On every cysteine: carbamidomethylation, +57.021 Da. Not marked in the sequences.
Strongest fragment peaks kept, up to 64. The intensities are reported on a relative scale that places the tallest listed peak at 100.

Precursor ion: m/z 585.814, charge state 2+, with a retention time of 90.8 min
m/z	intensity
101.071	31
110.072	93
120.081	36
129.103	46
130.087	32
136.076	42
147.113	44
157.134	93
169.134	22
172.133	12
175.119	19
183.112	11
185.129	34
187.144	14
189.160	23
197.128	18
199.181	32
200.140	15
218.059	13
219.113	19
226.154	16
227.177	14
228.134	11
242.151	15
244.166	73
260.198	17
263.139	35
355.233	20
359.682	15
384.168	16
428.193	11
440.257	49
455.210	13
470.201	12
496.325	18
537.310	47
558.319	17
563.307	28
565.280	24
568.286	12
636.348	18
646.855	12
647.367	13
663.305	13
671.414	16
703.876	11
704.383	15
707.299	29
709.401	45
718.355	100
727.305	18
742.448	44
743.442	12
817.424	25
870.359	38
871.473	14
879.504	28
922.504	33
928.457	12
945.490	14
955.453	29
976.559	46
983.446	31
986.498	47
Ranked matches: {"ALDDM[+15.9949]IHVLK": "almost certain, 99%"}
Mods: oxidation on M5
Matched intensity: 27%
Protein: T-complex protein 1 subunit gamma (CCT3, A0A8V1ACX6)
Position in protein: 129-138
Observed mass: 1169.613 Da
Stretches of unproven order: A1-L2, D4-I6, H7-V8
Peak assignments:
110.072	imm(H)
129.103	y1-H2O+
130.087	y1-NH3+
147.113	y1+
157.134	a2+
185.129	b2+
260.198	y2+
496.325	y4+
871.473	y7+
922.504	y8-CH4SO+
986.498	y8+

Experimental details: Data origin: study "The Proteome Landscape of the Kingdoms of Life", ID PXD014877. Conditions of this sample: organism: Gallus gallus; fraction: high-pH fraction 7. Enzyme used for proteolysis: trypsin. The instrument in this experiment was Q Exactive; ions were fragmented by HCD.